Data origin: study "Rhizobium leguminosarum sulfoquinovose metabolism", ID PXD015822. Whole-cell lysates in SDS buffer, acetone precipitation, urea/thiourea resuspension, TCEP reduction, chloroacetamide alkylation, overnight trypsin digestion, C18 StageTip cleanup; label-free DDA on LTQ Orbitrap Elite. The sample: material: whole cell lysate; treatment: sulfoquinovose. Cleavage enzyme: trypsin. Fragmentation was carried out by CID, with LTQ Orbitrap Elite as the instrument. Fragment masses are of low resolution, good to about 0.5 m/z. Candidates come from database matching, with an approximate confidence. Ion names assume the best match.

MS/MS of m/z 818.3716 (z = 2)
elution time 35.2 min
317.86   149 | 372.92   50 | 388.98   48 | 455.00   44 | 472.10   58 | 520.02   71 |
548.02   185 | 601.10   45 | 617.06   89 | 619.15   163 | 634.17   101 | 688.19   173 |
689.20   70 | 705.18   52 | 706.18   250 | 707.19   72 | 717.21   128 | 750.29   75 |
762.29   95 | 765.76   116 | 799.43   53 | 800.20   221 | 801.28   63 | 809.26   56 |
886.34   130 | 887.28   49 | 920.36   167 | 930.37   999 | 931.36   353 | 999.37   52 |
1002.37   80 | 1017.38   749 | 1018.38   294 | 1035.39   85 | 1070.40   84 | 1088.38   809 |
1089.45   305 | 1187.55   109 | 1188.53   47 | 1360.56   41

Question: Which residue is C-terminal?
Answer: K (lysine).

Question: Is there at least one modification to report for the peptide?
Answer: No, nothing to report.

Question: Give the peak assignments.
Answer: y5 = 634.17, y6 = 705.18, y7 = 762.29, y9 = 930.37, y10 = 1017.38, y11 = 1088.38, y12 = 1187.55, y14^2+ = 717.21, b3 = 317.86, b5 = 548.02, b6 = 619.15, b7 = 706.18, b11 = 1002.37, b14 = 1360.56, y10-H2O = 999.37, y11-H2O = 1070.40, b6-H2O = 601.10, a5 = 520.02, b7-H2O or y6-NH3 = 688.19, parent-H2O^2+ = 809.26, b7 M+1 = 707.19, y10 M+1 = 1018.38, y11 M+1 = 1089.45, y12 M+1 = 1188.53

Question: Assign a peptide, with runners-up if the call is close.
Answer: MADMVASPAGATEQEK
Reliability: 0.99
Lower-ranked matches: n/a

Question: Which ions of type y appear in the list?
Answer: y5, y6, y7, y9, y10, y11, y12 and y14.

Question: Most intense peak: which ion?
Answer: m/z 930.37: y9, the last 9 residues (PAGATEQEK), charge 1+.

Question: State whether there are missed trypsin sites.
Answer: None present.

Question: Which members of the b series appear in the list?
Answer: b3, b5, b6, b7, b11 and b14.